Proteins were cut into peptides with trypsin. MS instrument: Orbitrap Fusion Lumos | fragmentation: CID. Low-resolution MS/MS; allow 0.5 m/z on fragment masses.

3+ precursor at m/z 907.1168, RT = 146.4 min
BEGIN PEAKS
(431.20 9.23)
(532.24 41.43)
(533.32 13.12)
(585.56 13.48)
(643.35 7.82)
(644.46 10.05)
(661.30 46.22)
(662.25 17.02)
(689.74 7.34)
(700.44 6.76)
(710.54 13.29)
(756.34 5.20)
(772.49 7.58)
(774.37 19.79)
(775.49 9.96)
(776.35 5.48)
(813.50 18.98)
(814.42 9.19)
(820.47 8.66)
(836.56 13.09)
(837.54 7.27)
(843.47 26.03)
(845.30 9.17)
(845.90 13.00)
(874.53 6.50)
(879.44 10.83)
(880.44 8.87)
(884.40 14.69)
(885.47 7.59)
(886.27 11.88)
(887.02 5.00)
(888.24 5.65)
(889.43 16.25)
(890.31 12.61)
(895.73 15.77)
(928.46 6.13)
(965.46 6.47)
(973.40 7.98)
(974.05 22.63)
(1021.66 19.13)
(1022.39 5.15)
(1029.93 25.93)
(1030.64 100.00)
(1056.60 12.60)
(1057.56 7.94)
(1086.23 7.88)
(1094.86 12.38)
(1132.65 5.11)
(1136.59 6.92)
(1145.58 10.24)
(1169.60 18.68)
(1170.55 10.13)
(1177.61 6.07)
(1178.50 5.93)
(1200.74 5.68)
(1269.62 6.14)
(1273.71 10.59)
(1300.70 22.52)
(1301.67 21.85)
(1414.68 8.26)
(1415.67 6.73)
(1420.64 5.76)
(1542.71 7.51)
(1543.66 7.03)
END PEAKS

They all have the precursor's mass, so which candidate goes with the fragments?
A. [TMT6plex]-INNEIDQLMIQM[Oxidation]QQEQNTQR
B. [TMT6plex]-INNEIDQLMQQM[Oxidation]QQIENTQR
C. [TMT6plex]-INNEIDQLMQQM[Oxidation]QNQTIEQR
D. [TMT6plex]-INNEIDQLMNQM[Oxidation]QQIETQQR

Best fit: D
The counts of b and y ions that match are 9 for A, 9 for B, 10 for C and 15 for D.

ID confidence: 99%
Ions assigned:
- y3, 431.20
- y4, 532.24
- y4 isotope, 533.32
- b8 2+, 585.56
- y5-H2O, 643.35
- y10-H2O 2+, 644.46
- y5, 661.30
- y5 isotope, 662.25
- b4, 700.44
- y11 2+, 710.54
- y6-H2O, 756.34
- y6, 774.37
- y6 isotope, 775.49
- b5, 813.50
- b5 isotope, 814.42
- b12-H2O 2+, 836.56
- b12 2+, 845.90
- y7-H2O, 884.40
- b6, 928.46
- b14 2+, 973.40
- b15 2+, 1029.93
- b7, 1056.60
- b7 isotope, 1057.56
- b16 2+, 1094.86
- b8, 1169.60
- b8 isotope, 1170.55
- y9, 1177.61
- b9, 1300.70
- b9 isotope, 1301.67
- b10, 1414.68
- b10 isotope, 1415.67
- b11, 1542.71
- b11 isotope, 1543.66